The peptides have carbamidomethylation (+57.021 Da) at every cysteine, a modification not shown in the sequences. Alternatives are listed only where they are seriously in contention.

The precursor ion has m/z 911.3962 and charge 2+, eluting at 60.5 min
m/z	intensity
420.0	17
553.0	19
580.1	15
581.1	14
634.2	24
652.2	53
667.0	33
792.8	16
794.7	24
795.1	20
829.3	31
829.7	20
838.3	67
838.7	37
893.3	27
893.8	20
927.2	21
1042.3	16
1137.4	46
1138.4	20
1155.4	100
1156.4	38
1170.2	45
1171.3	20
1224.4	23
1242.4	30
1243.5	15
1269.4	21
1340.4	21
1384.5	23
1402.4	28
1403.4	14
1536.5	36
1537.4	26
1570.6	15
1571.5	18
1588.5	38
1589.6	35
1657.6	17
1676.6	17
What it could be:
  ERPVAVCDDISCWSQ 0.99
Precursor mass error: -2.4 ppm
Share of listed intensity explained: 80%
Bonds covered: 11 of 14
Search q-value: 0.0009
Specificity: one end was not made by the enzyme
Marked peaks:
y3 420.0
b5 553.0
y4 580.1
b6-H2O 634.2
b6 652.2
y5 667.0
b13^2 794.7
b14^2 838.3
b8 927.2
b9 1042.3
b10-H2O 1137.4
b10 1155.4
b10 M+1 1156.4
y9 1170.2
y9 M+1 1171.3
b11-H2O 1224.4
b11 1242.4
b11 M+1 1243.5
y10 1269.4
y11 1340.4
b12-H2O 1384.5
b12 1402.4
b12 M+1 1403.4
y13 1536.5
y13 M+1 1537.4
b13-H2O 1570.6
b13-NH3 1571.5
b13 1588.5
b13 M+1 1589.6
b14-H2O 1657.6

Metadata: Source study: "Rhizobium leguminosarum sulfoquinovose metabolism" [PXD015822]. Source species: Rhizobium cf. leguminosarum. Sample details: material: whole cell lysate; treatment: sulfoquinovose. The peptides result from digestion with trypsin. For these measurements the instrument was LTQ Orbitrap Elite and fragmentation was done by CID. Fragment m/z values are accurate only to about 0.5.